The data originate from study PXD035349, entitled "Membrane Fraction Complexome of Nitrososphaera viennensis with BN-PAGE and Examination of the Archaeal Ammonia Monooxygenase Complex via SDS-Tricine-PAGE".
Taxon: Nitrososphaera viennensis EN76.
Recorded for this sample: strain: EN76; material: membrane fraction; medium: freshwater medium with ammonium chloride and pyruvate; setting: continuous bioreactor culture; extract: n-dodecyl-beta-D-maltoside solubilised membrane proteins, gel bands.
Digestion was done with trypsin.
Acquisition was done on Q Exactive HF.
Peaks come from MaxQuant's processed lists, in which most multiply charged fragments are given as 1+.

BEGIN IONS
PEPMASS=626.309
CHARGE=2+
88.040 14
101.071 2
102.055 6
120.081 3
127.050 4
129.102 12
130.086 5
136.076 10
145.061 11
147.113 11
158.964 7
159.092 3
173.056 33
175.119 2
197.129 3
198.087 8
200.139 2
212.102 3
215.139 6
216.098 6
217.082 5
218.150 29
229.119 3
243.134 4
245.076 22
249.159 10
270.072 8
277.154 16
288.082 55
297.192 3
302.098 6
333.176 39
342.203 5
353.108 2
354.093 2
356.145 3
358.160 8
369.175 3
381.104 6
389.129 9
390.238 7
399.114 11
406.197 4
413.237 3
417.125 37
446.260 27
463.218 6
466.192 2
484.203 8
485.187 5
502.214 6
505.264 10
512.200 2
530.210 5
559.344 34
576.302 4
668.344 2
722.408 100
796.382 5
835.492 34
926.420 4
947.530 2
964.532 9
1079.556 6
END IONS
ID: DGDEIYLIDAK - very strong, 99%
Monoisotopic mass: 1250.6030 Da | Matched intensity: 87% | Cleavages seen: 9 of 10 | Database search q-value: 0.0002 | Stretches of unproven order: D1-G2
Assignments:
a1: 88.040
immonium E: 102.055
y1-H2O: 129.102
y1-NH3: 130.086
immonium Y: 136.076
a2: 145.061
y1: 147.113
b2: 173.056
y2-H2O: 200.139
int(EI-CO): 215.139
int(DE-CO): 217.082
y2: 218.150
int(ID): 229.119
int(EI): 243.134
int(DE): 245.076
int(IY-CO): 249.159
b3-H2O: 270.072
int(IY): 277.154
b3: 288.082
int(GDE): 302.098
y3: 333.176
int(LID): 342.203
int(DEI): 358.160
a4: 389.129
int(IYL): 390.238
b4-H2O: 399.114
int(EIY): 406.197
int(LIDA): 413.237
b4: 417.125
y4: 446.260
a5: 502.214
int(YLID): 505.264
b5-H2O: 512.200
b5: 530.210
y5: 559.344
y6: 722.408
y7: 835.492
y8: 964.532
y9: 1079.556